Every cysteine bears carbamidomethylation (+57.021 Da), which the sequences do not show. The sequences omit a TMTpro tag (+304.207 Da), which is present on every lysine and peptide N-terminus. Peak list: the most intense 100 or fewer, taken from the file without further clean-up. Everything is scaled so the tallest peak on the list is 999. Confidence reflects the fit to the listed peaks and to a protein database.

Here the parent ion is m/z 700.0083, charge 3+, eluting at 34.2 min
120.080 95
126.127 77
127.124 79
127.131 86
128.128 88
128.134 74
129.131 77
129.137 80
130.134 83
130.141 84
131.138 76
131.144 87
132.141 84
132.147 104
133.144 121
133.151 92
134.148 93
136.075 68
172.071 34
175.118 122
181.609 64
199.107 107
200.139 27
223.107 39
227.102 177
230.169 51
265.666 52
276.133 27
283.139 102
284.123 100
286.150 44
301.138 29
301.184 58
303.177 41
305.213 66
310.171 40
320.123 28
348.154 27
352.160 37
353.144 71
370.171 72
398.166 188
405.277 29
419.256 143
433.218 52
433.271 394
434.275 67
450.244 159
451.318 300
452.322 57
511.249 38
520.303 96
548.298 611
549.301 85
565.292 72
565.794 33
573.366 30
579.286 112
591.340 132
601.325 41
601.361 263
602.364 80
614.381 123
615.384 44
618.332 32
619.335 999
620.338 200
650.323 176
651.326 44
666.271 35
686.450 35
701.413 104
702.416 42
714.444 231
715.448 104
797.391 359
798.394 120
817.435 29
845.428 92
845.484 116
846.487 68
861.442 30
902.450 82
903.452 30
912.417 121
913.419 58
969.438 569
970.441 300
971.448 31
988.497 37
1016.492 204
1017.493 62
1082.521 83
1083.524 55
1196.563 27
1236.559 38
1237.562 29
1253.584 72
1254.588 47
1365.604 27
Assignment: NEAPEGNLGDFAEFQR
Estimated probability: 0.99
Also possible: nothing close
Monoisotopic mass: 2097.0088 Da | Error: -2.7 ppm | Bonds covered: 14 of 15 | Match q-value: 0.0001 | Taxon: Homo sapiens | Observed mass: 2097.003 Da | Order not fixed by the main ion series: P4-E5
Labelled peaks: 120.08 immonium F, 126.13 reporter ion, 127.12 reporter ion, 127.13 reporter ion, 128.13 reporter ion, 128.13 reporter ion, 129.13 reporter ion, 129.14 reporter ion, 130.13 reporter ion, 130.14 reporter ion, 131.14 reporter ion, 131.14 reporter ion, 132.14 reporter ion, 132.15 reporter ion, 133.14 reporter ion, 133.15 reporter ion, 134.15 reporter ion, 172.07 internal GN, 175.12 y1, 199.11 internal PE-CO, 227.10 internal PE, 276.13 internal FQ, 284.12 internal PEG, 286.15 y2-NH3, 303.18 y2, 305.21 whole tag, 320.12 internal GDF, 348.15 internal FAE, 398.17 internal PEGN, 419.26 b1, 433.22 y3-NH3, 450.24 y3, 511.25 internal PEGNL, 520.30 a2, 548.30 b2, 549.30 b2 M+1, 579.29 y4, 591.34 a3, 601.33 b3-H2O, 619.34 b3, 620.34 b3 M+1, 650.32 y5, 651.33 y5 M+1, 797.39 y6, 798.39 y6 M+1, 817.44 a5, 845.43 b5, 902.45 b6, 903.45 b6 M+1, 912.42 y7, 913.42 y7 M+1, 969.44 y8, 970.44 y8 M+1, 971.45 y8 M+2, 988.50 a7, 1016.49 b7, 1017.49 b7 M+1, 1082.52 y9, 1083.52 y9 M+1, 1196.56 y10, 1236.56 y11-NH3, 1237.56 y11-NH3 M+1, 1253.58 y11, 1254.59 y11 M+1, 1365.60 y12-NH3

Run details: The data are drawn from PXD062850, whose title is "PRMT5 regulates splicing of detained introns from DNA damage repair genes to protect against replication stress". Origin (species): Homo sapiens. Sample details: material: Merkel cell carcinoma cells. Cleaved with trypsin. The instrument in this experiment was Orbitrap Eclipse; ions were fragmented by HCD.